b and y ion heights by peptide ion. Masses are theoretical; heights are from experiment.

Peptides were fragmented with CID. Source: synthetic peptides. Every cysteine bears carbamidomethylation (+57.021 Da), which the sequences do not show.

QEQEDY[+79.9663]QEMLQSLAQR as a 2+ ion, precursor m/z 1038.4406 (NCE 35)
303.178 : 8 (y2)
374.215 : 39 (y3)
386.167 : 2 (b3)
487.299 : 22 (y4)
515.210 : 2 (b4)
574.331 : 88 (y5)
602.311 : 2 (y10^2)
630.237 : 6 (b5)
702.389 : 100 (y6)
723.826 : 2 (y11^2)
781.339 : 2 (y12^2)
815.473 : 89 (y7)
845.861 : 6 (y13^2)
873.266 : 9 (b6)
909.890 : 17 (y14^2)
946.514 : 51 (y8)
974.411 : 10 (y15^2)
1001.325 : 10 (b7)
1075.556 : 32 (y9)
1130.367 : 6 (b8)
1203.615 : 23 (y10)
1261.408 : 13 (b9)
1374.492 : 16 (b10)
1446.645 : 21 (y11)
1502.551 : 20 (b11)
1561.672 : 17 (y12)
1589.583 : 2 (b12)
1690.714 : 1 (y13)
1702.667 : 6 (b13)
1773.704 : 6 (b14)
1901.762 : 4 (b15)

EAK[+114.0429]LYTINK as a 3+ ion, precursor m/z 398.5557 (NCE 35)
147.113 : 1 (y1)
187.624 : 4 (y3^2)
201.087 : 1 (b2)
222.116 : 1 (b3^2)
238.147 : 22 (y4^2)
261.156 : 9 (y2)
278.658 : 1 (b4^2)
319.679 : 58 (y5^2)
360.190 : 18 (b5^2)
374.240 : 38 (y3)
376.221 : 6 (y6^2)
410.714 : 1 (b6^2)
443.225 : 2 (b3)
467.256 : 10 (b7^2)
475.287 : 100 (y4)
497.290 : 5 (y7^2)
532.809 : 2 (y8^2)
556.309 : 2 (b4)
638.351 : 32 (y5)

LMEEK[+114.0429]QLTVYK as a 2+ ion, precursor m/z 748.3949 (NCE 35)
245.132 : 10 (b2)
310.176 : 66 (y2)
373.181 : 1 (b5^2)
374.174 : 10 (b3)
409.245 : 39 (y3)
497.290 : 12 (y7^2)
503.217 : 10 (b4)
510.292 : 90 (y4)
544.276 : 2 (b8^2)
561.811 : 9 (y8^2)
593.810 : 4 (b9^2)
623.376 : 44 (y5)
626.333 : 53 (y9^2)
675.342 : 1 (b10^2)
691.853 : 100 (y10^2)
751.435 : 6 (y6)
873.413 : 21 (b6)
986.498 : 52 (b7)
993.573 : 50 (y7)
1087.545 : 37 (b8)
1122.615 : 48 (y8)
1186.614 : 59 (b9)
1251.658 : 59 (y9)
1349.677 : 26 (b10)
1382.698 : 2 (y10)

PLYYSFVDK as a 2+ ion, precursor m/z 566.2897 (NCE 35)
211.144 : 18 (b2)
262.140 : 4 (y2)
298.158 : 3 (y5^2)
361.208 : 3 (y3)
374.207 : 10 (b3)
379.690 : 7 (y6^2)
461.221 : 2 (y7^2)
508.277 : 7 (y4)
517.763 : 6 (y8^2)
537.271 : 15 (b4)
595.309 : 12 (y5)
624.303 : 2 (b5)
758.372 : 28 (y6)
771.371 : 3 (b6)
870.440 : 4 (b7)
921.435 : 100 (y7)
985.467 : 5 (b8)
1034.519 : 13 (y8)

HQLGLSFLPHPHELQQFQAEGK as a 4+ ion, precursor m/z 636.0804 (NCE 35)
204.134 : 3 (y2)
266.125 : 3 (b2)
333.177 : 1 (y3)
340.174 : 1 (y6^2)
392.211 : 2 (b7^2)
404.214 : 6 (y4)
436.230 : 2 (b4)
448.753 : 4 (b8^2)
468.233 : 2 (y8^2)
498.593 : 7 (b13^3)
516.923 : 1 (y13^3)
524.775 : 2 (y9^2)
532.273 : 7 (y5)
536.288 : 9 (b14^3)
549.314 : 29 (b5)
565.809 : 4 (b10^2)
578.974 : 32 (b15^3)
586.969 : 5 (y15^3)
614.335 : 1 (b11^2)
621.660 : 29 (b16^3)
665.002 : 4 (y17^3)
670.683 : 5 (b17^3)
679.341 : 16 (y6)
682.865 : 3 (b12^2)
706.352 : 13 (y12^2)
713.369 : 3 (b18^3)
721.704 : 5 (y19^3)
737.048 : 6 (b19^3)
747.386 : 11 (b13^2)
759.399 : 9 (y20^3)
774.881 : 3 (y13^2)
780.062 : 13 (b20^3)
783.415 : 26 (b7)
799.070 : 3 (b21^3)
802.085 : 5 (y21^3)
803.928 : 16 (b14^2)
807.400 : 14 (y7)
823.408 : 100 (y14^2)
867.957 : 15 (b15^2)
879.950 : 5 (y15^2)
896.499 : 11 (b8)
931.987 : 7 (b16^2)
935.458 : 5 (y8)
953.484 : 6 (y16^2)
997.000 : 5 (y17^2)
1005.521 : 2 (b17^2)
1082.053 : 2 (y19^2)
1411.696 : 2 (y12)